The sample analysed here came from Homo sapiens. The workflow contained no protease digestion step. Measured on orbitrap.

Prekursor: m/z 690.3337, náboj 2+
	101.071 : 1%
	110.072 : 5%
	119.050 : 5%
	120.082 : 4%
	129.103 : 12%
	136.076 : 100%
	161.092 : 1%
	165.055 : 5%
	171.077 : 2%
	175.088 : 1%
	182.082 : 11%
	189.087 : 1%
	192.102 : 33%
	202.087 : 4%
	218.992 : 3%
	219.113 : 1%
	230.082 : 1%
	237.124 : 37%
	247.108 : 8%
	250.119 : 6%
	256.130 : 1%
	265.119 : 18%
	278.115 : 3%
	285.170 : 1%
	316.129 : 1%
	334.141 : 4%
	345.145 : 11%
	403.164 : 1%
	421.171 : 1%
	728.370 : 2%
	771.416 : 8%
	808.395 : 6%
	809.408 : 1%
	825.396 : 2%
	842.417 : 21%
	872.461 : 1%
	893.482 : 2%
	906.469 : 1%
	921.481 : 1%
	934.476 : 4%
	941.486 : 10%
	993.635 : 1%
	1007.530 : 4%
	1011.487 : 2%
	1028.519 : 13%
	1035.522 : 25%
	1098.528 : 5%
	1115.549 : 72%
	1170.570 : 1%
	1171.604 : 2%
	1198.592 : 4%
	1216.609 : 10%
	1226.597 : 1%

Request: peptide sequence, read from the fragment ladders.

Precursor m/z 690.3337, charge 2+, neutral mass 1378.653 Da.

y ions in order from the C-terminus, measured from water plus a proton (19.018):
y1 182.082: +163.064 = Y
y2 345.145: +163.063 = Y
y 728.370: +383.225 = a gap, left open
y 842.417: +114.047 = N
y 941.486: +99.069 = V
y 1028.519: +87.033 = S
y 1115.549: +87.030 = S
Delta (MH+ - last y): 264.11 = maybe T + Y; order not shown

b series, read from the N-terminus, starting from a proton (1.007):
b2 265.119: +264.112 = maybe T + Y; order not shown
b 808.395: +543.276 = a gap, left open
b 921.481: +113.086 = L/I
b 1035.522: +114.041 = N
b 1198.592: +163.070 = Y
Going from the last b ion to the whole peptide (MH+ minus water): 163.06 = Y

The complement of y 728.370 lies 156.10 from b 808.395: R

Together the steps give <264.112>SSVNRLNYY, with each open stretch written as its mass. Each L may be isoleucine.

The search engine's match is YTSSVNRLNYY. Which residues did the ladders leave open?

264.112 = YT (calculated 264.111)
Calculated mass 1378.652 Da; observed 1378.653 Da.

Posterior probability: 0.99
Annotation:
Y immonium	136.08
TS-CO internal	161.09
TS-H2O internal	171.08
y1	182.08
TS internal	189.09
a2	237.12
b2-H2O	247.11
NY-CO internal	250.12
b2	265.12
NY internal	278.12
b3-H2O	334.14
y2	345.15
b4-H2O	421.17
y5	728.37
b7	808.40
y6-NH3	825.40
y6	842.42
a8	893.48
b8	921.48
y7	941.49
a9	1007.53
y8-NH3	1011.49
y8	1028.52
b9	1035.52
y9-NH3	1098.53
y9	1115.55
b10	1198.59